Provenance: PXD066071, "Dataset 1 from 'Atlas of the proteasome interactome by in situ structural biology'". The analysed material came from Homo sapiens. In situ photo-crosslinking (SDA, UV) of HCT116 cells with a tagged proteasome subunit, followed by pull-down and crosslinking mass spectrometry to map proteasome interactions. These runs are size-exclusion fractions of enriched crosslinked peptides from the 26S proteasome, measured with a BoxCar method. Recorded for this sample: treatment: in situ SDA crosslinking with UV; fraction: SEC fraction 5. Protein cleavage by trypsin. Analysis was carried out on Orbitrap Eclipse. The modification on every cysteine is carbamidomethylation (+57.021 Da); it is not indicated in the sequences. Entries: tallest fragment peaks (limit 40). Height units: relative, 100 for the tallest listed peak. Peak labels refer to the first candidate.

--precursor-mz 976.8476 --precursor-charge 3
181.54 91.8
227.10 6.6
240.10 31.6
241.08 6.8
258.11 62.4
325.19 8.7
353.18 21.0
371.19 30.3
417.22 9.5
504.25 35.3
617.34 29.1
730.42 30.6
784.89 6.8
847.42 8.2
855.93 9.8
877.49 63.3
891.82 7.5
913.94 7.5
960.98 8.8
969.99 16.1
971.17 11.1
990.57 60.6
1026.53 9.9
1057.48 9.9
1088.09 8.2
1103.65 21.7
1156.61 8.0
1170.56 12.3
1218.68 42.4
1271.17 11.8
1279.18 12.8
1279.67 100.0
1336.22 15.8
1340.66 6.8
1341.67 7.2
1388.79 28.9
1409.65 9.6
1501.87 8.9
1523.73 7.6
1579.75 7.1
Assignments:
internal-PE	227.10
b2-18	240.10
b2-17	241.08
b2	258.11
b3-18	353.18
b3	371.19
y3	417.22
y4	504.25
y5	617.34
y6	730.42
b15^2	855.93
y7	877.49
b17-18^2	960.98
b17^2	969.99
precursor-17^3	971.17
y8	990.57
b18^2	1026.53
y9	1103.65
b20^2	1156.61
y10	1218.68
y22-17^2	1271.17
y22^2	1279.67
y23^2	1336.22
y12	1388.79
b12-18	1409.65
y13	1501.87
b14-18	1579.75
ID: EQLPESAYMHQLLGLN[Deamidated]LLFLLSQNR
Confidence: 0.99
Monoisotopic mass: 2927.5215 Da
Mass error: -0.2 ppm
Bond coverage: 12 of 24
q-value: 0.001
Protein match: 26S proteasome non-ATPase regulatory subunit 8 (PSMD8, P48556)
Organism: Homo sapiens
Order taken from the database: E1-Q2, P4-L12, G14-L15, Q23-R25